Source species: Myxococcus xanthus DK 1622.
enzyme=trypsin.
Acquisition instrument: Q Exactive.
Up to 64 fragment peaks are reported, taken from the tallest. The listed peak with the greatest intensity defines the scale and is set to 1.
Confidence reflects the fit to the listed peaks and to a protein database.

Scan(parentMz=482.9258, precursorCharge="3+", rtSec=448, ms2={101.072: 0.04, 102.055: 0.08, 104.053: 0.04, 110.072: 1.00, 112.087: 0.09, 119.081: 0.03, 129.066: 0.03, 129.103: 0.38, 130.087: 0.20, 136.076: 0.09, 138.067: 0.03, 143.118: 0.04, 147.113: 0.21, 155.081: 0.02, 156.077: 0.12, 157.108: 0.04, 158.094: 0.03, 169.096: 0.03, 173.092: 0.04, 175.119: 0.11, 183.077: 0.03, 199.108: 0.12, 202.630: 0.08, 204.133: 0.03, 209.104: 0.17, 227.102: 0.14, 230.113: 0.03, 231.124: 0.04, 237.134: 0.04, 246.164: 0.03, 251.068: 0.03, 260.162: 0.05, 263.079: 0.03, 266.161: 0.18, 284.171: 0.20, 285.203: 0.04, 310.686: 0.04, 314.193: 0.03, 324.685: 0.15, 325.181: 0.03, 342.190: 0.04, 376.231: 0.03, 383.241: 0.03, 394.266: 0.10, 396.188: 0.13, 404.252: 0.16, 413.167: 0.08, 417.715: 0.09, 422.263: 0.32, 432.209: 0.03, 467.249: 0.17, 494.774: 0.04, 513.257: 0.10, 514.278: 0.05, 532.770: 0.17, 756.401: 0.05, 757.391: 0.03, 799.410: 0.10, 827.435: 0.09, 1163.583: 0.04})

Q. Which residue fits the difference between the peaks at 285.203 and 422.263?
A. For a gap of 137.060, the match is histidine (H), with residue mass 137.059.

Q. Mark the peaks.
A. 110.072 immonium H | 129.103 y1-H2O | 422.263 b3 | 147.113 y1 | 130.087 y1-NH3 | 284.171 y2 | 266.161 y2-H2O | 532.770 b9 2+ | 467.249 b8 2+ | 404.252 b3-H2O | 324.685 b5 2+ | 227.102 int(PE) | 199.108 int(PE-CO) | 799.410 y7 | 513.257 y9 2+ | 394.266 a3 | 417.715 b7 2+ | 112.087 immonium R-NH3 | 413.167 int(PEAD) | 202.630 b3-H2O 2+ | 102.055 immonium E | 260.162 b4 2+ | 514.278 y4 | 104.053 immonium M | 237.134 int(VH) | 285.203 b2 | 383.241 y3

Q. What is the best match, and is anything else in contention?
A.
* RKHPEADVMVHK - 0.99

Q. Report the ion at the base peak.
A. It is immonium H at m/z 110.072: the immonium ion of histidine.

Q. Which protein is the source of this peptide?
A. Glutamate--tRNA ligase (gltX, Q1D8Y1), residues 254 to 265.